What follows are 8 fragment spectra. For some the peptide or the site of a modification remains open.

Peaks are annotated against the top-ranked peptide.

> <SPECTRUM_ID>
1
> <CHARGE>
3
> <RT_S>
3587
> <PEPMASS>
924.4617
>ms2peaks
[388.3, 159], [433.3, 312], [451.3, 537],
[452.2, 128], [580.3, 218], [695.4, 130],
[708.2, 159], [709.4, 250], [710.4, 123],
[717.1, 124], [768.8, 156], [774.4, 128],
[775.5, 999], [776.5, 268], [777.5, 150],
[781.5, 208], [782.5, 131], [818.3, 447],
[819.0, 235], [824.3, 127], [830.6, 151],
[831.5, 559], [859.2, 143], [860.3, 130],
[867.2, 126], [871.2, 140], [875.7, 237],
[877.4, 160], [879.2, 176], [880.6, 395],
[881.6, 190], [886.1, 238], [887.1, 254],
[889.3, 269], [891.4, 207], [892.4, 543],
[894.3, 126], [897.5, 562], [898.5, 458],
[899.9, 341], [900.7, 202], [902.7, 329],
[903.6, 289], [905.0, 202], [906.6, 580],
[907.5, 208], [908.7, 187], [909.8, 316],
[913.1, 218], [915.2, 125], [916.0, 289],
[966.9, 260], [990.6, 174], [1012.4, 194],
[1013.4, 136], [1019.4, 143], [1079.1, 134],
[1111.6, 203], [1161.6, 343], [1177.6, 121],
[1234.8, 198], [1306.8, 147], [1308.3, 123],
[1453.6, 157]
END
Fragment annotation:
  451.3 y1 +K[TMTpro]
  580.3 y2 +E
  709.4 y3 +E
  897.5 y5 +GM
  1012.4 y6 +N[Deamidated]
  1111.6 y7 +V
  899.9 y14 2+
  433.3 b1 +[TMTpro]-Q
  717.1 b11 2+
  781.5 b12 2+ +E
  880.6 b14 2+ +VV
  452.2 y1 iso1
  710.4 y3 iso1
  1013.4 y6 iso1
Rank 1: [TMTpro]-QPSQNDSANSVEVVN[Deamidated]GMEEK[TMTpro]
Certainty: 80%
Alternatives: another sequence or form 20%

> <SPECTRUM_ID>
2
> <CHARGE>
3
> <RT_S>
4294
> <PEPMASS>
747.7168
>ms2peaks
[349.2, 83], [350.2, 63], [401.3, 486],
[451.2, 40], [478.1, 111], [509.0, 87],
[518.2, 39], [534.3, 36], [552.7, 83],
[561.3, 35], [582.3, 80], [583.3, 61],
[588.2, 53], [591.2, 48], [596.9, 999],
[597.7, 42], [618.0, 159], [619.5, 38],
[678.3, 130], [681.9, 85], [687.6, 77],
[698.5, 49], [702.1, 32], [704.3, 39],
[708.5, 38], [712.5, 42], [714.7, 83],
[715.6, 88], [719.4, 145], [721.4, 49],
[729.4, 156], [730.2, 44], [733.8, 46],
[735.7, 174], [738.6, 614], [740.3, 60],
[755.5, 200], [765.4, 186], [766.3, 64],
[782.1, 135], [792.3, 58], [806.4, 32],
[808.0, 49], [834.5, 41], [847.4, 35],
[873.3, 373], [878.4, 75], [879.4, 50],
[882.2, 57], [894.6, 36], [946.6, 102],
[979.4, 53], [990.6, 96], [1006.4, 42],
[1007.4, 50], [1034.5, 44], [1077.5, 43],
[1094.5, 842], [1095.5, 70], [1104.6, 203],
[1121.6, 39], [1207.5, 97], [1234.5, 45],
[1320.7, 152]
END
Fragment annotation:
  349.2 y3 +SSR
  478.1 y4 +E
  678.3 y6 +SL
  765.4 y7 +S
  878.4 y8 +L
  1077.5 y10 +AQ
  534.3 b2 +[TMTpro]-TQ
  719.4 b4 +GQ
  834.5 b5 +D
  1034.5 b7 +SL
  1234.5 b9 +EA
  618.0 b9 2+
  681.9 b10 2+ +Q
  738.6 b11 2+ +L
  782.1 b12 2+ +S
  946.6 b15 2+ +SLE
  729.4 b11-H2O 2+
  873.3 b14-H2O 2+
  766.3 y7 iso1
  879.4 y8 iso1
Rank 1: [TMTpro]-TQGQDSLEAQLSSLESSR with an M+1 precursor
Certainty: 90%
Alternatives: none close

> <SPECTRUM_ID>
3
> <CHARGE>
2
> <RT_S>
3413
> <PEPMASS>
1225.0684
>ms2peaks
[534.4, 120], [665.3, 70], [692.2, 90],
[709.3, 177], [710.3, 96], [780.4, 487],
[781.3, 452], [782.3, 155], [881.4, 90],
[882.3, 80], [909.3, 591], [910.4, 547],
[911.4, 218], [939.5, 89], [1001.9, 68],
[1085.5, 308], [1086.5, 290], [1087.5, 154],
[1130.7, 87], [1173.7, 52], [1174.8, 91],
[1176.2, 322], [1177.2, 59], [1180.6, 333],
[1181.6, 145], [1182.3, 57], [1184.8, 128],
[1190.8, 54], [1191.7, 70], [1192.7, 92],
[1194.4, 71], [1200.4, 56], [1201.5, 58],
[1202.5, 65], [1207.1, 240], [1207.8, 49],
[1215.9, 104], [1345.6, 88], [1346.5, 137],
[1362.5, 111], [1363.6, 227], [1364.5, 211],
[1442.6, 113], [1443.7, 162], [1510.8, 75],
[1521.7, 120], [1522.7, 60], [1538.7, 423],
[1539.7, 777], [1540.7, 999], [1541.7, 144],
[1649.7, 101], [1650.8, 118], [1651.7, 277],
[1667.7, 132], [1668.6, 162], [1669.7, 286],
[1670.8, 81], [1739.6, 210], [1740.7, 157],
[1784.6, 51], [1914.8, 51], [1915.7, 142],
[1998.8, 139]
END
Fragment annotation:
  709.3 y3 +EEK[TMTpro]
  881.4 y5 +GD
  1085.5 y7 +FG
  1200.4 y8 +D
  1538.7 y12
  1667.7 y13 +E
  534.4 b2 +[TMTpro]-ND
  665.3 b3 +M
  780.4 b4 +D
  909.3 b5 +E
  1362.5 b10
  692.2 y3-NH3
  1521.7 y12-NH3
  1649.7 y13-H2O
  1345.6 b10-NH3
  710.3 y3 iso1
  1522.7 y12-NH3 iso1
  1668.6 y13 iso1
Rank 1: [TMTpro]-NDMDEPPSGDFGGDEEK[TMTpro] with an M+2 precursor
Certainty: 98%
Alternatives: none close

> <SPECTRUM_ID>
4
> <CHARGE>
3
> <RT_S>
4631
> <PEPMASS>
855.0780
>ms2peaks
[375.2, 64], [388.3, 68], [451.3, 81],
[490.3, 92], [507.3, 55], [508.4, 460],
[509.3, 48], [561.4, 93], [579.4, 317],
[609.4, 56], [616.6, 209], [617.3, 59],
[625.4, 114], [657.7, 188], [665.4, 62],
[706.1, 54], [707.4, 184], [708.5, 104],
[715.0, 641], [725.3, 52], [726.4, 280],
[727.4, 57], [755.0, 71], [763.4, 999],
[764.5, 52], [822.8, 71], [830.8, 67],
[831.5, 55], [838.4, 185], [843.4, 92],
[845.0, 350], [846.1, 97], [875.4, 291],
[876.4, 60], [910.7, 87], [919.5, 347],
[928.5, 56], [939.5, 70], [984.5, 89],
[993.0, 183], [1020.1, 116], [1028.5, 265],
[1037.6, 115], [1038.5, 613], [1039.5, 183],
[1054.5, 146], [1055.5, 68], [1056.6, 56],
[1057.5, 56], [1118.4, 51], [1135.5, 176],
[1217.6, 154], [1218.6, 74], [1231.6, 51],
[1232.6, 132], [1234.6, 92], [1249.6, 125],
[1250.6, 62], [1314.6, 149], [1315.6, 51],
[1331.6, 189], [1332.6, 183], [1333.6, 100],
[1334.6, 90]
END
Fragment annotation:
  451.3 y1 +K[TMTpro]
  508.4 y2 +G
  579.4 y3 +A
  726.4 y4 +F
  875.4 y5 +C[Methylthio]
  1038.5 y6 +Y
  1135.5 y7 +N[Ammonia-loss]
  1232.6 y8 +P
  616.6 y8 2+
  707.4 b4
  838.4 b5 +M
  939.5 b6 +T
  1054.5 b7 +D
  1217.6 b8 +Y
  609.4 b8 2+
  1331.6 b9 +N
  715.0 b10 2+ +P
  763.4 b11 2+ +N[Ammonia-loss]
  845.0 b12 2+ +Y
  919.5 b13 2+ +C[Methylthio]
  993.0 b14 2+ +F
  1028.5 b15 2+ +A
  490.3 y2-H2O
  561.4 y3-H2O
  1118.4 y7-NH3
  1314.6 b9-NH3
  509.3 y2 iso1
  708.5 b4 iso1
  727.4 y4 iso1
  876.4 y5 iso1
  1039.5 y6 iso1
  1055.5 b7 iso1
  1218.6 b8 iso1
  1315.6 b9-NH3 iso1
  1332.6 b9 iso1
Rank 1: [TMTpro]-TSTIMTDYNPN[Ammonia-loss]YC[Methylthio]FAGK[TMTpro]
Certainty: 45%
Alternatives: [TMTpro]-TSTIMTDYN[Ammonia-loss]PNYC[Methylthio]FAGK[TMTpro] 30%; another sequence or form 25%
These differ only in where the modification sits.

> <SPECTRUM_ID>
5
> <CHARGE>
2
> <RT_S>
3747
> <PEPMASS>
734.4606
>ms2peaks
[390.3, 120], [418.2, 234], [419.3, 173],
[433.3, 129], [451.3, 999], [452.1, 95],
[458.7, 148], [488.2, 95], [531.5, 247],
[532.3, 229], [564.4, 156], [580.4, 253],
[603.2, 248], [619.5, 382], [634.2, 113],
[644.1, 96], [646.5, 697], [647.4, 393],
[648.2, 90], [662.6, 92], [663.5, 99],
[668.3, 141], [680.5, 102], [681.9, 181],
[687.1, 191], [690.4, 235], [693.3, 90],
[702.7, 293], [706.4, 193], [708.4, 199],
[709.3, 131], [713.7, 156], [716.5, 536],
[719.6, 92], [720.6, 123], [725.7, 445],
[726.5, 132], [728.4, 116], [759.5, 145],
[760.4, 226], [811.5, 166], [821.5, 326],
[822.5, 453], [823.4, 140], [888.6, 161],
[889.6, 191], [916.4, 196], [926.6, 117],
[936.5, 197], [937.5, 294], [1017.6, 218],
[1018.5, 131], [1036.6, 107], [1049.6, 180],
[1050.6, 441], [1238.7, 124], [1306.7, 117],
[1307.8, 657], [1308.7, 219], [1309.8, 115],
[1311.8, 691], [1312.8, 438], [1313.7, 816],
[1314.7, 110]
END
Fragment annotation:
  451.3 y1 +K[TMTpro]
  580.4 y2 +E
  708.4 y3 +Q
  821.5 y4 +I
  936.5 y5 +D
  1049.6 y6 +I
  418.2 b1 +[TMTpro]-L
  531.5 b2 +I
  646.5 b3 +D
  759.5 b4 +I
  433.3 y1-H2O
  690.4 y3-H2O
  390.3 a1
  452.1 y1 iso1
Rank 1: [TMTpro]-LIDIQEK[TMTpro] with an M+1 precursor
Certainty: 50%
Alternatives: [TMTpro]-IIDIQEK[TMTpro] with an M+1 precursor 50%
The sequence fits with Ile and with Leu.

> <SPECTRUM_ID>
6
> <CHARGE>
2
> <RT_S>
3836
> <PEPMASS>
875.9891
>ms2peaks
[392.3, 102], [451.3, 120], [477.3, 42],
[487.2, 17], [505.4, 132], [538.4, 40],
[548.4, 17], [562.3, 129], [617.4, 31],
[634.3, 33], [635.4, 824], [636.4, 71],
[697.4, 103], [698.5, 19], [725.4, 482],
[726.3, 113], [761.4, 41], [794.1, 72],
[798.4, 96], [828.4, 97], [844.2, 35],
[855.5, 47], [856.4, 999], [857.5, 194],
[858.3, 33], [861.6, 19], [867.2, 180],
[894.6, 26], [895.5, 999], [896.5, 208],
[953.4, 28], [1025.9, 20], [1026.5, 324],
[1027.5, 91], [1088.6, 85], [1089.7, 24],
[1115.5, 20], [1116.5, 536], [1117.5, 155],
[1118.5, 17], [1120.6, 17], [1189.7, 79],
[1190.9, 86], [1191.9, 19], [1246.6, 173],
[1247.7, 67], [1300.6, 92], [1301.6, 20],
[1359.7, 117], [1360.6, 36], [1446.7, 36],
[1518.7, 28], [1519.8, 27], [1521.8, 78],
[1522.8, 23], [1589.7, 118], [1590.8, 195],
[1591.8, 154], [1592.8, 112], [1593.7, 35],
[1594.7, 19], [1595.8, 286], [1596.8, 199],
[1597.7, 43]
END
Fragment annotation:
  451.3 y1 +K[TMTpro]
  538.4 y2 +S
  635.4 y3 +P
  798.4 y4 +Y
  895.5 y5 +P
  1026.5 y6 +M
  1189.7 y7 +Y
  1246.6 y8 +G
  1359.7 y9 +L
  392.3 b1 +[TMTpro]-S
  505.4 b2 +L
  562.3 b3 +G
  725.4 b4 +Y
  856.4 b5 +M
  953.4 b6 +P
  1116.5 b7 +Y
  1300.6 b9 +PS
  617.4 y3-H2O
  487.2 b2-H2O
  477.3 a2
  697.4 a4
  828.4 a5
  867.2 prec-H2O 2+
  636.4 y3 iso1
  726.3 b4 iso1
  857.5 b5 iso1
  896.5 y5 iso1
  1027.5 y6 iso1
  1117.5 b7 iso1
  1247.7 y8 iso1
  1301.6 b9 iso1
  1360.6 y9 iso1
Rank 1: [TMTpro]-SLGYMPYPSK[TMTpro]
Certainty: 99%
Alternatives: none close

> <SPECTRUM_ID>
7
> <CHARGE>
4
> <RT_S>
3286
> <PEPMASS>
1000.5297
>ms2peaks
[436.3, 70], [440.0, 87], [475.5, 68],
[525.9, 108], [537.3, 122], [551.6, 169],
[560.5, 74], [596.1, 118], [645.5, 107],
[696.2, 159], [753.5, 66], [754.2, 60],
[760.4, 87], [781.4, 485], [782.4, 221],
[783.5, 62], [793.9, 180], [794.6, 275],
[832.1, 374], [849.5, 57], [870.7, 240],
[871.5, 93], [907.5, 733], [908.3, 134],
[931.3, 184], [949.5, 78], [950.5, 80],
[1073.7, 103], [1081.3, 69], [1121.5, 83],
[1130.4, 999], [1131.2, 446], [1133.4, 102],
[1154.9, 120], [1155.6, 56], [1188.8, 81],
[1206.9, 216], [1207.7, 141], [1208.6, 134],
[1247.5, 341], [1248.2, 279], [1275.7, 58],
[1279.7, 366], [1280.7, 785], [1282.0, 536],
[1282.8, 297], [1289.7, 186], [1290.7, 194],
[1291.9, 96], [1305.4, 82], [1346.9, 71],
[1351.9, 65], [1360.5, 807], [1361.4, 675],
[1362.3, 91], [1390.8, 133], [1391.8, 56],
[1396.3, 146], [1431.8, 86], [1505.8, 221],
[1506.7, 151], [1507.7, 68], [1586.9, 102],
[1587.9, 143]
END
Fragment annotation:
  760.4 y7
  1289.7 y9 +PK[TMTpro]
  1390.8 y10 +T
  696.2 y10 2+
  1586.9 y12 +PV
  1130.4 y19 2+
  1247.5 y21 2+ +PH
  832.1 y21 3+
  1360.5 y23 2+ +PE
  907.5 y23 3+
  1154.9 y31 3+
  436.3 b1 +[TMTpro]-M
  537.3 b2 +T
  781.4 b4 +PF
  440.0 b5 2+ +P
  949.5 b6 +A
  525.9 b7 2+ +T
  1279.7 b10 +SAA
  1505.8 b12 +PE
  870.7 b14 2+ +PH
  1206.9 b21 2+
  645.5 y9 2+ or y6-H2O
  782.4 b4 iso1
  1391.8 y10 iso1
  1506.7 b12 iso1
Rank 1: [TMTpro]-MTPFPATSAAPEPHPSTSTAQPVTPK[TMTpro]PTSQATR with an M+1 precursor
Certainty: 85%
Alternatives: another sequence or form 15%

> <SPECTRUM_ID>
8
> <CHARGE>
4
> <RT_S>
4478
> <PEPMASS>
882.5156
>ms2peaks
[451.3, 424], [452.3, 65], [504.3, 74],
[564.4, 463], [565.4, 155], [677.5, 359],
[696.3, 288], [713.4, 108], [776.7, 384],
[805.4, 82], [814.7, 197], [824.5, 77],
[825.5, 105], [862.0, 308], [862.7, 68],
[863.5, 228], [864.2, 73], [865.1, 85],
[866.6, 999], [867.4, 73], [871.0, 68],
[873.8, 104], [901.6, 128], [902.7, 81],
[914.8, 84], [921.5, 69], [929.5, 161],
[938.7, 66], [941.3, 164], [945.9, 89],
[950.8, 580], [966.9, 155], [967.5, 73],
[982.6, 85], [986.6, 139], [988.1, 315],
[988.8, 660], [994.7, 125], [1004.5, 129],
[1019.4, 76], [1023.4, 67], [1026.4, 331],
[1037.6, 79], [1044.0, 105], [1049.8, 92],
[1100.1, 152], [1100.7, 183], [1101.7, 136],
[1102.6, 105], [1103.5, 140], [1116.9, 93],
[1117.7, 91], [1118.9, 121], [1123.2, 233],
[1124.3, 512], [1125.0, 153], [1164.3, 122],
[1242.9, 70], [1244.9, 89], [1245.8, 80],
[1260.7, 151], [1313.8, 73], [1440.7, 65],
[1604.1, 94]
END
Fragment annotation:
  451.3 y1 +K[TMTpro]
  564.4 y2 +L
  677.5 y3 +L
  824.5 y4 +F
  938.7 y5 +N
  1440.7 y9
  994.7 y11 2+ +K[TMTpro]D
  1244.9 y15 2+
  713.4 b7 2+
  1044.0 b10 2+ +LK[TMTpro]D
  696.3 b10 3+
  1100.1 b11 2+ +I
  1164.3 b12 2+ +Q
  776.7 b12 3+
  814.7 b13 3+ +N
  901.6 b15 3+ +M[Oxidation]N
  950.8 b16 3+ +F
  1026.4 b18 3+ +LL
  921.5 y5-NH3
  452.3 y1 iso1
  565.4 y2 iso1
Rank 1: [TMTpro]-LTSK[TMTpro]EEELK[TMTpro]DIQNM[Oxidation]NFLLK[TMTpro] with an M+1 precursor
Certainty: 99%
Alternatives: none close

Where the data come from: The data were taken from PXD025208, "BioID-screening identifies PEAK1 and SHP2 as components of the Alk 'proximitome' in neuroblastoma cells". Origin (species): Homo sapiens. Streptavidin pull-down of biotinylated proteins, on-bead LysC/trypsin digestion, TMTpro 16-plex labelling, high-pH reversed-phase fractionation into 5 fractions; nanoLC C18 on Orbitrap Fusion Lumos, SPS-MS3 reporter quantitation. Sample details: strain: neuroblastoma cell line expressing inducible ALK-BirA*; material: cells; extract: streptavidin pull-down of biotinylated proteins. Proteins were proteolysed with trypsin. Fragmentation by CID; spectra measured on Orbitrap Fusion Lumos. Fragment masses are of low resolution, good to about 0.5 m/z.